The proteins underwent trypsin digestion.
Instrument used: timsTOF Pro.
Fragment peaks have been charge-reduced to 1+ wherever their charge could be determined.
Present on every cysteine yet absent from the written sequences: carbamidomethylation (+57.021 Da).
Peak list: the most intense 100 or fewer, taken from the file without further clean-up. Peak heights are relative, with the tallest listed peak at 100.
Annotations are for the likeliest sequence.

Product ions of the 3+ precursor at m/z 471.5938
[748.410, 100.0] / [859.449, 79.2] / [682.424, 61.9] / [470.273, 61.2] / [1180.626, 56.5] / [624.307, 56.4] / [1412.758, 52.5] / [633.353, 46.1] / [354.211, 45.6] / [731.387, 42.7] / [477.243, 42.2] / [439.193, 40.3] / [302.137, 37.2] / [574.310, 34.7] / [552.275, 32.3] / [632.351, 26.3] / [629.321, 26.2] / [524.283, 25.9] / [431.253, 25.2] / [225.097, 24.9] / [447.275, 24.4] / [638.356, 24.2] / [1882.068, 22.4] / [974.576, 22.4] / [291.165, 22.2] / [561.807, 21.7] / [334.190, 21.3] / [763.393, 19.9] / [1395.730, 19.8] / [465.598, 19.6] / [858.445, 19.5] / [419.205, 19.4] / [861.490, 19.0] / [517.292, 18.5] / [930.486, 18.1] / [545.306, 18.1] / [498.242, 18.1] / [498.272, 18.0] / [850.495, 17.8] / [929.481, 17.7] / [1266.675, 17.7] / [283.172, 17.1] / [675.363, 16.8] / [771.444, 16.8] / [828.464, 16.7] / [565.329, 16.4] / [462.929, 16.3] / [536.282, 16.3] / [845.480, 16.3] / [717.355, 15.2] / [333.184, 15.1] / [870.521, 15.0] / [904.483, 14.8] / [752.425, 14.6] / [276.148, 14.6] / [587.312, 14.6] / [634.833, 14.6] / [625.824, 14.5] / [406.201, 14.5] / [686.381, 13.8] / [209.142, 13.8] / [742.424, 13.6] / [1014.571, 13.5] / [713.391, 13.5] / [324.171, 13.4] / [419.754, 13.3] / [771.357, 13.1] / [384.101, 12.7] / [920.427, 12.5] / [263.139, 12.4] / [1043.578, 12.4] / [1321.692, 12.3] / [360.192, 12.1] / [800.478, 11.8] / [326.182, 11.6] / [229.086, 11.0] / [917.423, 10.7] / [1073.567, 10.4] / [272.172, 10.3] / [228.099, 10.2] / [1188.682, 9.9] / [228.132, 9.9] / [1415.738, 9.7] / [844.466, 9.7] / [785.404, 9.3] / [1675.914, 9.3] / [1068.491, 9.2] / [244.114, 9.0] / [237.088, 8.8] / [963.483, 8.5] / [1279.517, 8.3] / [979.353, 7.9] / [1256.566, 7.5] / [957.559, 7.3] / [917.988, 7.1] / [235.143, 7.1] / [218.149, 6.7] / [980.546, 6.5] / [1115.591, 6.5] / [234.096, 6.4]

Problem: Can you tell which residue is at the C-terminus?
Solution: The residue is lysine (K).

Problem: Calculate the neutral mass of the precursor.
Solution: By the relation M = (m/z − 1.00728) × 3, M is 1411.760 Da.

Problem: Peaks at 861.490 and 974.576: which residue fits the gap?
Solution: It works out to 113.086, which fits leucine or isoleucine (L/I) (residue mass 113.084).

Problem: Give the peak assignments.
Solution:
- 225.097: b2
- 291.165: y3
- 302.137: int(SVD)
- 324.171: b3
- 333.184: b6^2
- 431.253: y8^2
- 439.193: b4
- 465.598: prec-H2O^3
- 524.283: a5
- 545.306: y10^2
- 552.275: b5
- 561.807: b10^2
- 638.356: y12^2
- 731.387: y7-NH3
- 748.410: y7
- 844.466: y8-NH3
- 861.490: y8
- 957.559: y9-NH3
- 974.576: y9
- 1188.682: y11
- 1266.675: b12
- 1412.758: prec

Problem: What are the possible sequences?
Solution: HSVDLIGRPFGSK, 99%

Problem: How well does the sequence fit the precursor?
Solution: Taking 471.5930 as the calculated m/z, the error equals +1.7 ppm.